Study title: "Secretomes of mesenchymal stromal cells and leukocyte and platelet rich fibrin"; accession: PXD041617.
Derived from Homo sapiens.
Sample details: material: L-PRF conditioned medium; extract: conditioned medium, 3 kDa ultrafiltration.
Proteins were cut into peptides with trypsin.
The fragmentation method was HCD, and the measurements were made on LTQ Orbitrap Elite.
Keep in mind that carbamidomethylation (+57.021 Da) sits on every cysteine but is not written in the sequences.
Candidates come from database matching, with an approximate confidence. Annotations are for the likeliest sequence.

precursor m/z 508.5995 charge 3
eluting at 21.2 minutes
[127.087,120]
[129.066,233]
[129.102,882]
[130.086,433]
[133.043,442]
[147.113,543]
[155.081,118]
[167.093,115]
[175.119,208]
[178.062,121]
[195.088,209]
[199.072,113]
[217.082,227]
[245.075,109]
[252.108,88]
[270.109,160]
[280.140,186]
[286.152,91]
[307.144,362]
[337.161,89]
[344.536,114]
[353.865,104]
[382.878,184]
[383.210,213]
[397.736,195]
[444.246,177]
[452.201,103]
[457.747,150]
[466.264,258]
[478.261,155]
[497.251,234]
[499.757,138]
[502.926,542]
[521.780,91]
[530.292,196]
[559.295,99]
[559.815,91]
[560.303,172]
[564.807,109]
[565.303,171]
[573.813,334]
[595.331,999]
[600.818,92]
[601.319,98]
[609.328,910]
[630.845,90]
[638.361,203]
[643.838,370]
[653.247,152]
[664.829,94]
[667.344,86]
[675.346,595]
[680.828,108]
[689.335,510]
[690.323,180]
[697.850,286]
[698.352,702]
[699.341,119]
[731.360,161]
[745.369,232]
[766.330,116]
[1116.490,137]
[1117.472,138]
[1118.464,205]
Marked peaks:
b11²⁺: 609.328
y1-H2O: 129.102
y1: 147.113
precursor-NH3³⁺: 502.926
b12²⁺: 689.335
imm. C(cam): 133.043
y1-NH3: 130.086
y2: 307.144
b10²⁺: 573.813
b8²⁺: 466.264
b6: 638.361
b9²⁺: 530.292
b7²⁺: 397.736
b10-NH3²⁺: 565.303
b8-NH3²⁺: 457.747
a2: 127.087
b2: 155.081
b10-H2O²⁺: 564.807
b12-NH3²⁺: 680.828
b11-NH3²⁺ M+1: 601.319
b11-NH3²⁺: 600.818
b9-NH3²⁺: 521.780
Top hit: GPRVVERHQSACK
Reliability: 99%
PTMs: only the fixed ones
Elemental formula: C62H106N24O19S
Theoretical neutral mass: 1522.7787 Da
Error: -1.3 ppm
Share of listed intensity explained: 45%
Cleavages seen: 8 of 12
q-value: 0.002
Source protein: Fibrinogen alpha chain (FGA, P02671)
Position in protein: 36-48
Order not fixed by the main ion series: G1-P2, R3-E6